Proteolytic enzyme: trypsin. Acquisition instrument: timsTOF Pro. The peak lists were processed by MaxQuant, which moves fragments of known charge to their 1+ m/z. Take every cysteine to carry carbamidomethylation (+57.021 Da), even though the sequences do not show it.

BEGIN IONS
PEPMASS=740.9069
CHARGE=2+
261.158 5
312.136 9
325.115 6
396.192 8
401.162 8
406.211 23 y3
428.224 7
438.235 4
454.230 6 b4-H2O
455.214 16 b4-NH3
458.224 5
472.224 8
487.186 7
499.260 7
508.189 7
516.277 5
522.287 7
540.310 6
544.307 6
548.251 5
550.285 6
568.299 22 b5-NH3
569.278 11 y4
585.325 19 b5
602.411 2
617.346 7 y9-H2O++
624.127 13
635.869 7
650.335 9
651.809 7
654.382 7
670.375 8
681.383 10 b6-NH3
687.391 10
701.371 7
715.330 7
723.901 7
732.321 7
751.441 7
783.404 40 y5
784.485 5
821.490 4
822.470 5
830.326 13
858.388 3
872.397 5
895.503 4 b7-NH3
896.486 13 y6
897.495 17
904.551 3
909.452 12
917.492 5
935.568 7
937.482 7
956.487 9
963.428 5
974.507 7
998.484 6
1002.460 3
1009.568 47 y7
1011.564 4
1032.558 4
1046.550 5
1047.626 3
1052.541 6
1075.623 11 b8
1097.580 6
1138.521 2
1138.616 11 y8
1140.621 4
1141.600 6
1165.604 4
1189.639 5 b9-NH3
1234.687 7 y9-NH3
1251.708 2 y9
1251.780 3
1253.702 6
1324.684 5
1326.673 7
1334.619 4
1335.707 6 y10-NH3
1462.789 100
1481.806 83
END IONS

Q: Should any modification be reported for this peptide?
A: Yes, record hydroxyisobutyrylation on K7.

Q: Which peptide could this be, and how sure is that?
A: {"QTLEILK[hydroxyisobutyryl]YMQK": 0.90}

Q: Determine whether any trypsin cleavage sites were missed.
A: Missed sites: 0.

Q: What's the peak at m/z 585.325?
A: At m/z 585.325: b5, corresponding to the first 5 residues (QTLEI), charge 1+.

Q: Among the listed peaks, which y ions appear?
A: y3, y4, y5, y6, y7, y8 and y9.

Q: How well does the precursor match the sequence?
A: Error in ppm: -1.0 (calculated m/z 740.9076).